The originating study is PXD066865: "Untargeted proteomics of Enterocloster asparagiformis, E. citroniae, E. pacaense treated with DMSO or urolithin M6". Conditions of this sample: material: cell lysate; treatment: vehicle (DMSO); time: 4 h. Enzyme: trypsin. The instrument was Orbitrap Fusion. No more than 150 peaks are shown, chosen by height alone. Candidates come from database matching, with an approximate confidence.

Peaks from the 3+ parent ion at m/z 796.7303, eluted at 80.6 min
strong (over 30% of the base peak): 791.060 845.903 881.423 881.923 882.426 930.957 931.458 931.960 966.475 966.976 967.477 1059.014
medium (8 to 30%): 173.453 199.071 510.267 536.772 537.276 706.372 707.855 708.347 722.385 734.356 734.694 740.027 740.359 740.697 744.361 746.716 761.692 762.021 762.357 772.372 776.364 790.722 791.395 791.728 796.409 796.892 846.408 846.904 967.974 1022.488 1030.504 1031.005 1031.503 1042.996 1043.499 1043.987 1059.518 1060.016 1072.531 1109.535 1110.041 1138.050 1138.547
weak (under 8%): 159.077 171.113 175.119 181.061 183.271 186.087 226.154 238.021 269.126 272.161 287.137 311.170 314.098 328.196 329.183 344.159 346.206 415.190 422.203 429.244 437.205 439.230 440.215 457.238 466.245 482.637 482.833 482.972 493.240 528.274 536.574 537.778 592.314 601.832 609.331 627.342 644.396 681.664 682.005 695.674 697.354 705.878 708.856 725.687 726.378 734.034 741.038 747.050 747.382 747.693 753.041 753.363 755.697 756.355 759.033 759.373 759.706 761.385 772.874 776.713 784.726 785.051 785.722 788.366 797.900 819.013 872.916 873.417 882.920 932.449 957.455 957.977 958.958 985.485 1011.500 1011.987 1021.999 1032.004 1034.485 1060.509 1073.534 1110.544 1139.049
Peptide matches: none found